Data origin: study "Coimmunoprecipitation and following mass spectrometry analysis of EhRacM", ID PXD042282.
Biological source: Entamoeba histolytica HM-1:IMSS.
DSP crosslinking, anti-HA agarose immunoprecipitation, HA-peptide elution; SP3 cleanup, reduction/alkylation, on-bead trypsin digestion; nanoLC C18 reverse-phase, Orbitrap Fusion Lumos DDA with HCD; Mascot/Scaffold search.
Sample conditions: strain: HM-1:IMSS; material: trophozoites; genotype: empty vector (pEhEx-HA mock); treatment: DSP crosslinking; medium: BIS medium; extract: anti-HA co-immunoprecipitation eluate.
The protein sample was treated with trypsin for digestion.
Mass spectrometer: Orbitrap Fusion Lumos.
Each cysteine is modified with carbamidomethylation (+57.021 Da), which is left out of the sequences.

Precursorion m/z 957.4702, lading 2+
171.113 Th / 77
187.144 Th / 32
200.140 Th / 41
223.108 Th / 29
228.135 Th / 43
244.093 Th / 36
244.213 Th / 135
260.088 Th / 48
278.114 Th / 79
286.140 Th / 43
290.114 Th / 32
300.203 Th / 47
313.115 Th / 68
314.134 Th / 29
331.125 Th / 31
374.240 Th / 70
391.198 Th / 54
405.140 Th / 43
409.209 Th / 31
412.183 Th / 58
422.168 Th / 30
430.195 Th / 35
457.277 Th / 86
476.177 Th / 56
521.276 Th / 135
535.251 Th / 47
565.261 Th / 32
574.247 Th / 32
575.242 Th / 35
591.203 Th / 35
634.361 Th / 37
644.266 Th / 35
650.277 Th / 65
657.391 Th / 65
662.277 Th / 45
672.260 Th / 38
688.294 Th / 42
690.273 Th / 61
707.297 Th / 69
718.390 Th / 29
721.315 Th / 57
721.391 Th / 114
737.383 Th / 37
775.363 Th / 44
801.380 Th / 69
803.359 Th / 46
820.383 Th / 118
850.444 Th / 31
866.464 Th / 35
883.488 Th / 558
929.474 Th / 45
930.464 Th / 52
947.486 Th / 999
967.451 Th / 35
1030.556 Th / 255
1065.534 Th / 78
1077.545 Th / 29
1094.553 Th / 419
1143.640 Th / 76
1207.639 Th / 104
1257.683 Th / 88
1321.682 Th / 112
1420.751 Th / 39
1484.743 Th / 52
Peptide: VADGSYNLFPESIM(ox)NLK (0.99)
Modifications: oxidation on M14
Calculated mass: 1912.9241 Da
Precursor error: +0.9 ppm
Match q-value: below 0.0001
Protein: Ral GTPase-activating protein subunit alpha/beta N-terminal domain-containing protein (EHI_140360, C4M484)
Location: 888-904
Protein's organism: Entamoeba histolytica
Precursor neutral mass: 1912.926 Da
Residues whose order the peaks leave open: V1-A2, G4-S5, P10-E11, N15-K17
Peaks accounted for: 171.113 (b2), 200.140 (internal NL-CO), 228.135 (internal NL), 244.093 (internal ADG), 260.088 (internal DGS), 278.114 (internal YN), 286.140 (b3), 314.134 (internal PES), 331.125 (internal ADGS), 374.240 (y3), 391.198 (internal YNL), 412.183 (b5-H2O), 422.168 (internal GSYN), 430.195 (b5), 457.277 (y4-CH4SO), 521.276 (y4), 575.242 (b6-H2O), 634.361 (y5), 657.391 (y6-CH4SO), 688.294 (internal PESIM(ox)N), 690.273 (b7-NH3), 707.297 (b7), 721.391 (y6), 803.359 (b8-NH3), 820.383 (b8), 883.488 (y8-CH4SO), 929.474 (y8-H2O), 930.464 (y8-NH3), 947.486 (y8), 967.451 (b9), 1030.556 (y9-CH4SO), 1094.553 (y9), 1143.640 (y10-CH4SO), 1207.639 (y10), 1257.683 (y11-CH4SO), 1321.682 (y11), 1420.751 (y12-CH4SO), 1484.743 (y12)